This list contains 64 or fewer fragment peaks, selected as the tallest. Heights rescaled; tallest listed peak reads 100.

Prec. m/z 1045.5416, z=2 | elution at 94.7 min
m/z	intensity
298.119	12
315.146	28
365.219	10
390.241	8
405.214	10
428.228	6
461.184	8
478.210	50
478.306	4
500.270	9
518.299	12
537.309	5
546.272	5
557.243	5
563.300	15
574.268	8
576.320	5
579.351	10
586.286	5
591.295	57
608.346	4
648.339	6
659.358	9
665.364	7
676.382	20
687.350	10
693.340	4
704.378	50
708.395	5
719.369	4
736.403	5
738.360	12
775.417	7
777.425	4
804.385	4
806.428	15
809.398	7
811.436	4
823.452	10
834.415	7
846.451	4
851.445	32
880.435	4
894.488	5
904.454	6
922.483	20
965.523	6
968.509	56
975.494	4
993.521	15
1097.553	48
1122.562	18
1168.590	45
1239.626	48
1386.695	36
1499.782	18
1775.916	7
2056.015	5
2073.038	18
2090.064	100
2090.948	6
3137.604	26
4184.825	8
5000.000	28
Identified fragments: 298.119 (b2-NH3) | 315.146 (b2) | 365.219 (y3) | 390.241 (internal YLL) | 405.214 (internal QYL) | 461.184 (b3-NH3) | 478.210 (b3) | 478.306 (y4) | 518.299 (internal QYLL) | 537.309 (internal YLLF) | 563.300 (a4) | 574.268 (b4-NH3) | 579.351 (y5) | 591.295 (b4) | 676.382 (a5) | 687.350 (b5-NH3) | 704.378 (b5) | 708.395 (y6) | 823.452 (a6) | 834.415 (b6-NH3) | 851.445 (b6) | 894.488 (a7) | 922.483 (b7) | 965.523 (a8) | 968.509 (y8) | 993.521 (b8) | 1097.553 (y9) | 1122.562 (b9) | 1168.590 (y10) | 1239.626 (y11) | 1386.695 (y12) | 1499.782 (y13) | 1775.916 (y15) | 2090.064 (parent)
Match: WQYLLFAAEPYETIAFK 99%
Theoretical neutral mass: 2089.0561 Da | Precursor mass error: +6.0 ppm | Intensity explained: 77% | Cleavages seen: 12 of 16 | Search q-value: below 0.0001 | Observed mass: 2089.069 Da | Order not shown by the fragments: W1-Q2, P10-Y11, A15-K17

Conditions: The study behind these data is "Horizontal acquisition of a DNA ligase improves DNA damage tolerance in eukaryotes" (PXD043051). Origin (species): Adineta vaga. Sample conditions: material: whole animal soluble protein extract. Cleavage enzyme: trypsin. The instrument used was timsTOF Pro.